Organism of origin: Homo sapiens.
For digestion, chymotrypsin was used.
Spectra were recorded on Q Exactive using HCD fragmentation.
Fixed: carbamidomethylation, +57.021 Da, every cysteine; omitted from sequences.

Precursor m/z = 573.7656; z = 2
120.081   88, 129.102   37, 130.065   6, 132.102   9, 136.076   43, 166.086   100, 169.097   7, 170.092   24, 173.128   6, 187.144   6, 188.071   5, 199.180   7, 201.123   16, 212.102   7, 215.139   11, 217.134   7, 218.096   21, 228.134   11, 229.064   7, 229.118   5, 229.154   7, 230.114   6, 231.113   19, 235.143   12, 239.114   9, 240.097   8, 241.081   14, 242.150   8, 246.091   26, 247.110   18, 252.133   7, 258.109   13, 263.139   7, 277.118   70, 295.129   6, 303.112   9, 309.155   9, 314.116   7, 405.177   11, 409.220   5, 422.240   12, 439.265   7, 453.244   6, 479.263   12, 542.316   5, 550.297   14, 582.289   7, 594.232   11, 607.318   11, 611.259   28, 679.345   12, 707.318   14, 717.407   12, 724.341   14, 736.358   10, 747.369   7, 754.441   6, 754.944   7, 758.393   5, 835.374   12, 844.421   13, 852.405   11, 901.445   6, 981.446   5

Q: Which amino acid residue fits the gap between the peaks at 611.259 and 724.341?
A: Gap: 113.082 | Match: leucine or isoleucine (L/I) | Residue mass: 113.084

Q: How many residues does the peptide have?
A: 11 residues in total.

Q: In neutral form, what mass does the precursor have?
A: The expression (m/z − 1.00728) × 2 evaluates to 1145.517 Da.

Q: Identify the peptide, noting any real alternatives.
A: NMGPPGGLQEF (prob. 99%)

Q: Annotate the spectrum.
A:
166.086: y1
295.129: y2
747.369: y7
844.421: y8
901.445: y9
246.091: b2
303.112: b3
611.259: b7
724.341: b8
852.405: b9
981.446: b10
277.118: y2-H2O
405.177: y3-H2O
229.064: b2-NH3
594.232: b7-NH3
707.318: b8-NH3
835.374: b9-NH3
218.096: a2
212.102: internal-PGG
228.134: internal-GGL
230.114: internal-QE-CO
240.097: internal-QE-H2O
242.150: internal-LQ
252.133: internal-GPP
258.109: internal-QE
309.155: internal-GPPG
422.240: internal-PPGGL
453.244: internal-PGGLQ
550.297: internal-PPGGLQ
582.289: internal-PGGLQE
120.081: immonium F

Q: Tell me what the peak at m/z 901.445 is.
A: That peak, m/z 901.445, is y9: the last 9 residues (GPPGGLQEF), charge 1+.

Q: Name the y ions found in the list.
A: y1, y2, y7, y8 and y9.

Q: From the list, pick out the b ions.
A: b2, b3, b7, b8, b9 and b10.